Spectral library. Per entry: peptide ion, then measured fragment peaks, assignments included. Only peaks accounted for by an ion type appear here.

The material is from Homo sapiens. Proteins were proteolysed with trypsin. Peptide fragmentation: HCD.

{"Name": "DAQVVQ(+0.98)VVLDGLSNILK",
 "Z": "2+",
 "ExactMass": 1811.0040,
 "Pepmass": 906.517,
 "MZ": [101.072, 129.103, 130.087, 147.114, 159.078, 187.073, 200.105, 200.141, 201.125, 228.135, 260.199, 315.132, 414.200, 487.327, 513.270, 574.363, 642.311, 741.383, 744.466, 859.495, 972.581, 1071.652, 1170.719, 1299.761, 1398.838],
 "RelativeIntensity": [0.561, 0.304, 0.208, 0.246, 0.187, 0.313, 0.198, 0.130, 0.143, 0.193, 0.180, 1.000, 0.707, 0.126, 0.318, 0.155, 0.265, 0.234, 0.291, 0.294, 0.322, 0.413, 0.221, 0.405, 0.304],
 "annotation": ["immonium Q", "y1-H2O", "y1-NH3", "y1", "a2", "b2", "internal AQ", "internal QV-CO", "internal LS", "internal QV", "y2", "b3", "b4", "y4", "b5", "y5", "b6", "b7", "y7", "y8", "y9", "y10", "y11", "y12", "y13"]}
Est. probability: 99%

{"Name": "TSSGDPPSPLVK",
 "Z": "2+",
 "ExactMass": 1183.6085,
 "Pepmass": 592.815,
 "MZ": [129.103, 130.087, 147.114, 161.093, 171.078, 189.088, 258.110, 260.088, 369.233, 448.170, 456.320, 640.406, 737.460, 909.507, 996.540],
 "RelativeIntensity": [0.312, 0.151, 0.250, 0.384, 0.211, 0.268, 0.107, 0.158, 0.263, 0.087, 0.181, 0.175, 1.000, 0.081, 0.090],
 "annotation": ["y1-H2O", "y1-NH3", "y1", "a2", "b2-H2O", "b2", "b3-H2O", "internal SGD", "y7++", "b5", "y4", "y6", "y7", "y9", "y10"]}
Est. probability: 99%

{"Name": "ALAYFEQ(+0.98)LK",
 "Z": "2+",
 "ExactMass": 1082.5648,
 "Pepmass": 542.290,
 "MZ": [120.081, 129.102, 136.076, 147.113, 157.133, 185.128, 207.112, 235.107, 256.165, 260.197, 277.118, 371.228, 389.238, 406.158, 440.182, 518.281, 665.349, 828.412, 899.450],
 "RelativeIntensity": [0.199, 0.135, 0.144, 0.127, 1.000, 0.618, 0.163, 0.075, 0.128, 0.209, 0.063, 0.069, 0.062, 0.229, 0.060, 0.060, 0.454, 0.560, 0.886],
 "annotation": ["immonium F", "y1-H2O", "immonium Y", "y1", "a2", "b2", "internal AY-CO", "internal AY", "b3", "y2", "internal FE", "y3-H2O", "y3", "internal FEQ(+0.98)", "internal YFE", "y4", "y5", "y6", "y7"]}
Est. probability: 99%

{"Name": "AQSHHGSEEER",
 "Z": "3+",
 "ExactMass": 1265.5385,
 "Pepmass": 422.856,
 "MZ": [102.056, 110.072, 112.088, 175.120, 183.078, 197.105, 200.104, 225.100, 304.165, 433.206, 473.196, 490.714, 534.234, 589.255, 589.750, 649.281, 706.303, 843.362],
 "RelativeIntensity": [0.047, 1.000, 0.052, 0.337, 0.161, 0.089, 0.153, 0.312, 0.251, 0.108, 0.077, 0.140, 0.281, 0.100, 0.296, 0.125, 0.540, 0.406],
 "annotation": ["immonium E", "immonium H", "immonium R-NH3", "y1", "b2-NH3", "internal SH-CO", "b2", "internal SH", "y2", "y3", "b9-H2O++", "y8++", "y9++", "y10-H2O++", "y10-NH3++", "y5", "y6", "y7"]}
Est. probability: 99%